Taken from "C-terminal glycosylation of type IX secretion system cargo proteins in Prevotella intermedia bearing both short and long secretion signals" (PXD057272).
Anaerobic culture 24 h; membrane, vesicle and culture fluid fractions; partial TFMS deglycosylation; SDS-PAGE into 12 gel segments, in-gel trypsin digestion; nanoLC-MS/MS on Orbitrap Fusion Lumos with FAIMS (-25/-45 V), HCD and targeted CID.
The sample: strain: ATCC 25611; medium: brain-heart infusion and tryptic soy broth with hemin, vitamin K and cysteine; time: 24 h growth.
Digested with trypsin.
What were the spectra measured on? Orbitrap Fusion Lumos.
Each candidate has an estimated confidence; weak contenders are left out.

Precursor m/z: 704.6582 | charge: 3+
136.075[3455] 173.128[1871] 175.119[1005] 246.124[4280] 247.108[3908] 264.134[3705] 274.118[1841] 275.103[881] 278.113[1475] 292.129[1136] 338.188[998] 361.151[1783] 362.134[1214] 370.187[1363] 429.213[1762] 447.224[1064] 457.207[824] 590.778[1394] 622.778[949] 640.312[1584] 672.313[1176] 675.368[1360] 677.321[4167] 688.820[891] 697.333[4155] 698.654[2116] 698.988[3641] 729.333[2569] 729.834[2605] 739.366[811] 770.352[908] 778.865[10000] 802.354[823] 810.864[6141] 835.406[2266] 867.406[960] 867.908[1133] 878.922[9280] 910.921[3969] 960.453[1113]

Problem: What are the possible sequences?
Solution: QYSIYNVNEFDM[Oxidation]NRFR 99%

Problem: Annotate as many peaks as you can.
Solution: 136.075 -> immonium Y, 175.119 -> y1, 264.134 -> a2, 274.118 -> b2-18, 275.103 -> b2-17, 278.113 -> int. YN, 292.129 -> b2, 338.188 -> y5-64^2, 361.151 -> b3-18, 362.134 -> b3-17, 370.187 -> y5^2, 457.207 -> int. NVNE, 590.778 -> y9-64^2, 622.778 -> y9^2, 640.312 -> y10-64^2, 672.313 -> y10^2, 675.368 -> y5-64, 697.333 -> y11-64^2, 698.654 -> p-18^3, 698.988 -> p-17^3, 729.333 -> y11^2, 729.834 -> y11^2 M+1, 739.366 -> y5, 778.865 -> y12-64^2, 802.354 -> y12-17^2, 810.864 -> y12^2, 835.406 -> y13-64^2, 867.406 -> y13^2, 867.908 -> y13^2 M+1, 878.922 -> y14-64^2, 910.921 -> y14^2

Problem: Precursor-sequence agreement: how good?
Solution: The m/z should be 704.6583 in theory, so the error is -0.1 ppm.

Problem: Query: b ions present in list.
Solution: b2.